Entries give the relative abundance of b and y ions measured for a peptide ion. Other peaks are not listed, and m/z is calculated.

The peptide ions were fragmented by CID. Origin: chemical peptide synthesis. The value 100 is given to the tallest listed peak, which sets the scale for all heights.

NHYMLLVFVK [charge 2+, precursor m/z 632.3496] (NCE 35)
246.181	3 y2
252.109	32 b2
330.152	1 b5 2+
393.250	12 y3
415.172	18 b3
436.228	2 b7 2+
492.318	9 y4
509.763	4 b8 2+
546.213	9 b4
559.297	2 b9 2+
575.328	28 y9 2+
605.402	10 y5
659.297	6 b5
718.486	14 y6
772.381	8 b6
849.527	41 y7
871.449	18 b7
1012.590	100 y8
1018.518	12 b8
1117.586	9 b9

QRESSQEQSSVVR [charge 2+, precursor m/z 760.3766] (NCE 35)
274.187	7 y2
285.167	11 b2
373.256	4 y3
414.210	7 b3
460.288	11 y4
466.743	4 y8 2+
487.220	4 b8 2+
501.242	14 b4
510.259	11 y9 2+
547.320	25 y5
553.775	11 y10 2+
574.252	7 b10 2+
588.274	4 b5
623.787	7 b11 2+
673.321	11 b12 2+
675.378	100 y6
696.347	64 y12 2+
716.332	21 b6
804.421	21 y7
845.375	61 b7
932.480	14 y8
973.433	21 b8
1019.512	14 y9
1060.465	7 b9
1106.544	50 y10
1147.497	11 b10
1235.586	54 y11
1246.566	18 b11
1345.634	54 b12
1391.687	7 y12

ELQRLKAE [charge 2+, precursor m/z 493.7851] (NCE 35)
148.060	6 y1
219.098	38 y2
230.642	3 y4 2+
243.134	5 b2
308.692	2 y5 2+
320.692	3 b5 2+
347.193	17 y3
371.193	11 b3
372.722	14 y6 2+
384.740	6 b6 2+
420.259	100 b7 2+
429.264	43 y7 2+
460.277	25 y4
527.294	17 b4
616.378	25 y5
640.378	27 b5
744.436	29 y6
768.473	70 b6
839.510	6 b7

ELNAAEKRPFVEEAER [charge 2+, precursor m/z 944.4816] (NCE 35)
375.199	17 y3
499.251	2 b5
504.241	21 y4
505.275	6 b9 2+
566.791	4 y9 2+
628.294	4 b6
630.838	100 y10 2+
633.284	4 y5
695.360	4 y11 2+
730.878	4 y12 2+
732.352	6 y6
757.386	6 b13 2+
766.397	11 y13 2+
792.904	4 b14 2+
823.418	8 y14 2+
857.426	6 b15 2+
879.960	75 y15 2+
912.490	43 b8
976.473	70 y8
1132.575	2 y9
1156.611	2 b10
1255.679	6 b11
1260.670	4 y10
1384.722	26 b12
1513.765	19 b13
1584.802	4 b14
1713.844	28 b15

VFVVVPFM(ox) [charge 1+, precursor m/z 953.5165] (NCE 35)
313.122	4 y2
346.213	5 b3
410.174	100 y3
445.281	13 b4
509.243	12 y4
544.349	17 b5
608.311	4 y5
641.402	1 b6
707.380	2 y6
788.471	8 b7

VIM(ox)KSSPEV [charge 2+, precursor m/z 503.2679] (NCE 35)
213.160	25 b2
344.182	26 y3
360.195	10 b3
380.207	2 b7 2+
397.192	3 y7 2+
431.214	14 y4
444.728	67 b8 2+
453.734	24 y8 2+
488.290	3 b4
518.246	2 y5
575.322	4 b5
646.341	17 y6
662.354	21 b6
759.407	3 b7
793.376	100 y7
888.450	17 b8
906.460	3 y8

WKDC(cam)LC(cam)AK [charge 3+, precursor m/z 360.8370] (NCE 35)
147.113	4 y1
158.094	5 b2 2+
189.594	1 y3 2+
218.150	3 y2
246.136	2 y4 2+
295.623	1 b4 2+
315.182	2 b2
326.151	3 y5 2+
352.165	9 b5 2+
378.181	25 y3
383.665	4 y6 2+
430.208	2 b3
432.181	1 b6 2+
447.712	100 y7 2+
467.699	4 b7 2+
491.265	7 y4
590.239	1 b4
766.322	3 y6

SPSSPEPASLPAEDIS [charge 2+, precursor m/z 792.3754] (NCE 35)
359.156	4 b4
585.251	39 b6
631.293	75 y6
682.304	4 b7
744.377	20 y7
753.341	18 b8
831.409	12 y8
840.373	21 b9
953.457	100 b10
999.499	32 y10
1121.547	5 b12
1225.595	9 y12
1250.590	11 b13
1312.627	2 y13
1365.617	48 b14